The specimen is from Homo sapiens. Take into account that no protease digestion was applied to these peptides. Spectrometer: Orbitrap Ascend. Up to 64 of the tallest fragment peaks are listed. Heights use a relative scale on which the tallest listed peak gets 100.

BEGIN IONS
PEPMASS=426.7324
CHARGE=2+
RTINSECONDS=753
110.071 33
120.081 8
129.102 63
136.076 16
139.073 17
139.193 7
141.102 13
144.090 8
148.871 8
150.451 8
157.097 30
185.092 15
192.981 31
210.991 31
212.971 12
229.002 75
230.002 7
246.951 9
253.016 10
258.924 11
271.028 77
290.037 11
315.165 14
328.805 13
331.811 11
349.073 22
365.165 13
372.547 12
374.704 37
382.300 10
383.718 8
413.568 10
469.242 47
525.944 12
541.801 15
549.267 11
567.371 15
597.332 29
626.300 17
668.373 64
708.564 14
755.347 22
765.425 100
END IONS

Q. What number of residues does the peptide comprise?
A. It has 9 residues.

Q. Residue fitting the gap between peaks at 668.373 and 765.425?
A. The interval measures 97.052 and matches proline (P), residue mass 97.053.

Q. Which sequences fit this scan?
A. SPAKPGPQA
Probability: 99%
Alternatives: n/a

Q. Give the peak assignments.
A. {"315.17": "y3", "469.24": "y5", "597.33": "y6", "668.37": "y7", "765.43": "y8", "185.09": "b2", "374.70": "y8-NH3 2+", "157.10": "a2"}

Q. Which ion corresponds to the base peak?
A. Ion: y8. m/z: 765.425. Corresponds to the last 8 residues (PAKPGPQA), charge 1+.

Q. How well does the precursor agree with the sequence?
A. The calculated m/z equals 426.7323; accordingly, the error equals +0.2 ppm.

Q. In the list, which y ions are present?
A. y3, y5, y6, y7 and y8.

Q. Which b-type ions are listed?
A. b2.